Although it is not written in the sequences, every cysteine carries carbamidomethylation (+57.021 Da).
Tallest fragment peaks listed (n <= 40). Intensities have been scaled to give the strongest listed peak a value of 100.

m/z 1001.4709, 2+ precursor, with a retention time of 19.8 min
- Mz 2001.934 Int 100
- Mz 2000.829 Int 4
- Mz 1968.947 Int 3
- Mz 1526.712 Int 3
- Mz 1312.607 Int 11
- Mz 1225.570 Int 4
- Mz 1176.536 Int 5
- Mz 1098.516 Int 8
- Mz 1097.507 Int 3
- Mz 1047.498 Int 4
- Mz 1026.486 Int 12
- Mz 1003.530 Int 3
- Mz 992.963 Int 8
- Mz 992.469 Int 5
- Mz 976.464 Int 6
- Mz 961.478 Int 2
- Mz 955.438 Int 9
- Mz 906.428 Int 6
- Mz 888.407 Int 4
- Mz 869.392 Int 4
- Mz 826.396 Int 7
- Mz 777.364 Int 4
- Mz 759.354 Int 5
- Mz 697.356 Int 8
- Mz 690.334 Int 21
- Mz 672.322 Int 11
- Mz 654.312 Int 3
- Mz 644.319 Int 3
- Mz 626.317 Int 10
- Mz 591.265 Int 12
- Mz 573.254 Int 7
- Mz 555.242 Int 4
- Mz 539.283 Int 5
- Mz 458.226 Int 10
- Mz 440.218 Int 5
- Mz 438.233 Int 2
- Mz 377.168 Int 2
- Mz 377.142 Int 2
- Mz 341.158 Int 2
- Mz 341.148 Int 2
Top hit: STSTVDVSQAAEEASTQYK [99%]
Modifications: none | Calculated mass: 2000.9175 Da | Share of listed intensity explained: 84% | Backbone bonds with an ion: 13 of 18 | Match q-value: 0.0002
Annotation:
2001.934,prec
690.334,b7
591.265,b6
1026.486,y9
1312.607,y12
672.322,b7-H2O
626.317,y5
458.226,b5-H2O
955.438,y8
992.963,prec-NH3^2
697.356,y6
826.396,y7
573.254,b6-H2O
976.464,b10
539.283,y4
759.354,b8-H2O
992.469,prec-H2O^2
1176.536,b12
1225.570,y11
777.364,b8
888.407,b9-NH3
1047.498,b11
1097.507,y10
1526.712,y14
438.233,y3
377.168,b4

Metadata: Digestion of the proteins employed trypsin. What were the spectra measured on? timsTOF Pro.